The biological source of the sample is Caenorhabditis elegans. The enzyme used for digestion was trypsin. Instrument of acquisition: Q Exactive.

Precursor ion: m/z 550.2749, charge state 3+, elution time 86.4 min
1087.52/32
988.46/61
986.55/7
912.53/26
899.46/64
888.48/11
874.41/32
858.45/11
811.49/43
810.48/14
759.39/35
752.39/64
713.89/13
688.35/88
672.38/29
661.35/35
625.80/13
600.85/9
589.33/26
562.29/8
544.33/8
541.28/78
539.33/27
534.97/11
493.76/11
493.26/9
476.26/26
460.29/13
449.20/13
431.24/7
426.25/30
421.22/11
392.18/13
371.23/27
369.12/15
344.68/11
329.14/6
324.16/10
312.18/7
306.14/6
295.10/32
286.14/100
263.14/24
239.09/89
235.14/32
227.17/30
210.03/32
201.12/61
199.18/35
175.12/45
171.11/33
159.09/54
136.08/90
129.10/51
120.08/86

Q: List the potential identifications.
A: LGDIYVNDAFGTAHR (99%)

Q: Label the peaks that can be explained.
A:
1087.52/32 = y10
988.46/61 = y9
986.55/7 = n/a
912.53/26 = n/a
899.46/64 = n/a
888.48/11 = n/a
874.41/32 = y8
858.45/11 = n/a
811.49/43 = n/a
810.48/14 = n/a
759.39/35 = y7
752.39/64 = n/a
713.89/13 = n/a
688.35/88 = y6
672.38/29 = n/a
661.35/35 = b6
625.80/13 = y11++
600.85/9 = n/a
589.33/26 = n/a
562.29/8 = b5
544.33/8 = n/a
541.28/78 = y5
539.33/27 = n/a
534.97/11 = n/a
493.76/11 = n/a
493.26/9 = n/a
476.26/26 = n/a
460.29/13 = n/a
449.20/13 = internal-GDIY
431.24/7 = n/a
426.25/30 = n/a
421.22/11 = n/a
392.18/13 = internal-DIY
371.23/27 = n/a
369.12/15 = n/a
344.68/11 = y6++
329.14/6 = internal-VND
324.16/10 = n/a
312.18/7 = y2
306.14/6 = internal-FGT
295.10/32 = n/a
286.14/100 = b3
263.14/24 = internal-YV
239.09/89 = n/a
235.14/32 = internal-YV-CO
227.17/30 = n/a
210.03/32 = n/a
201.12/61 = n/a
199.18/35 = n/a
175.12/45 = y1
171.11/33 = b2
159.09/54 = n/a
136.08/90 = Y immonium
129.10/51 = n/a
120.08/86 = F immonium

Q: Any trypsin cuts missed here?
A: None present.

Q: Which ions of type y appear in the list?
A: y1, y2, y5, y6, y7, y8, y9, y10 and y11.

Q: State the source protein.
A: Probable phosphoglycerate kinase (pgk-1, P91427), residues 156 to 170.

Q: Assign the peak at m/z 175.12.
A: The peak at m/z 175.12 comes from y1, that is, the last residue (R), charge 1+.